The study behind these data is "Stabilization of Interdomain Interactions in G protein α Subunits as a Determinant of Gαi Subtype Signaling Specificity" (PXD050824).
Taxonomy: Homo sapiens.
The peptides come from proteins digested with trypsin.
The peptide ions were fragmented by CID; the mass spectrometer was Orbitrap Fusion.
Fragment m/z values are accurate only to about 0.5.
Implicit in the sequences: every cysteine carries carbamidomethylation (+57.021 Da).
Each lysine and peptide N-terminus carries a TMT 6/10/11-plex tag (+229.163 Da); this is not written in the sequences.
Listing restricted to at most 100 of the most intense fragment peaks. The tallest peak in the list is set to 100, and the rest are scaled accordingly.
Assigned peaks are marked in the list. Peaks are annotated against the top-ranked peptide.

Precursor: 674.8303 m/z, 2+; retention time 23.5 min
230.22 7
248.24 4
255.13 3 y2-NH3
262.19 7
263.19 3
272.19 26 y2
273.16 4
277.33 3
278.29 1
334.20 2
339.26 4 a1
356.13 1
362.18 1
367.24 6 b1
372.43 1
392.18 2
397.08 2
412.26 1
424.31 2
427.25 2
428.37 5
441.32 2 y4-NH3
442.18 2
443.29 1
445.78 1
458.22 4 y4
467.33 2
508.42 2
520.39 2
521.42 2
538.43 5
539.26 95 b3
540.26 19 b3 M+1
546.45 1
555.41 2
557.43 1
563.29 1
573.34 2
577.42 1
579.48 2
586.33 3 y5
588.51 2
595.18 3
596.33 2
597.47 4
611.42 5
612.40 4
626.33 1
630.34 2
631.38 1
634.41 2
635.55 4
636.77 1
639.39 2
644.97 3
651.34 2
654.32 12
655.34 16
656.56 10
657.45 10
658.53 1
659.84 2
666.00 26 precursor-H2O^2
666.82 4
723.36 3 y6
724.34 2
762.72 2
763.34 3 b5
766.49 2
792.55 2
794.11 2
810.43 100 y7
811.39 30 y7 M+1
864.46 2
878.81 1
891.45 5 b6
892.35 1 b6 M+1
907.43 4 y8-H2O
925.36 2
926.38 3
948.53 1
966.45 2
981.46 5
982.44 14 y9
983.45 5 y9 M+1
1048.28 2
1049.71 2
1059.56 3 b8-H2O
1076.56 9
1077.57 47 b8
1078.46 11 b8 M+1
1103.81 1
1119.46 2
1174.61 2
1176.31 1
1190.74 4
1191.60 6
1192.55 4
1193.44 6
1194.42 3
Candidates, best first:
- HGN(+0.98)SHQGEPR - fairly high, 90%
Modified residues: deamidation on N3 | Elemental formula: C52[13C]4H86N19[15N]O19 | Theoretical neutral mass: 1347.6483 Da | Bonds covered: 6 of 9 | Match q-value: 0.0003 | Protein: Keratin, type I cytoskeletal 10 (KRT10, P13645) | Position in protein: 185-194 | Taxon: Homo sapiens